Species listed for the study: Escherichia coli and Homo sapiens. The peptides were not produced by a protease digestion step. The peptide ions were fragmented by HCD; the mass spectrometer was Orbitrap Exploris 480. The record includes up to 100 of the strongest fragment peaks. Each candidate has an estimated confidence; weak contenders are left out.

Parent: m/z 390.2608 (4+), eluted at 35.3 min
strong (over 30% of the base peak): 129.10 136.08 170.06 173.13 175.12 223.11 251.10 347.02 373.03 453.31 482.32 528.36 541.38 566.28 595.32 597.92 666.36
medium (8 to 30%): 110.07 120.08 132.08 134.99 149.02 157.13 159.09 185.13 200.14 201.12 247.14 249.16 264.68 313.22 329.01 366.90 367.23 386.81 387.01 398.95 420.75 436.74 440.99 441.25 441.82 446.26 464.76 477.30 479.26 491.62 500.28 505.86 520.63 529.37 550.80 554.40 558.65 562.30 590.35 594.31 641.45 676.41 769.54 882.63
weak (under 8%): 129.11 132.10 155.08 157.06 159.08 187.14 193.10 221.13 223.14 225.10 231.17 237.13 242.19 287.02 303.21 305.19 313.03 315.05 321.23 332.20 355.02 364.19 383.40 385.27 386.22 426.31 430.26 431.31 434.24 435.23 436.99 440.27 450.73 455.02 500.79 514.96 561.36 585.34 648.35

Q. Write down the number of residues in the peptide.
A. Its length is 13 residues.

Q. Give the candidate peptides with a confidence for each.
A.
  LSYIAKIKLPKKR: secure

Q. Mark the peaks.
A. imm. R 129.11; imm. Y 136.08; a(2) 173.13; y(1) 175.12; b(2) 201.12; y(4)²⁺ 264.68; y(2) 303.21; internal-IAK 313.22; y(5)²⁺ 321.23; b(3) 364.19; y(6)²⁺ 385.27; y(10)³⁺ 398.95; internal-IAKI 426.31; y(3) 431.31; y(7)²⁺ 441.82; y(11)³⁺ 453.31; y(12)³⁺ 482.32; y(8)²⁺ 505.86; y(4) 528.36; y(9)²⁺ 541.38; y(10)²⁺ 597.92; y(5) 641.45; b(6) 676.41; y(6) 769.54; y(7) 882.63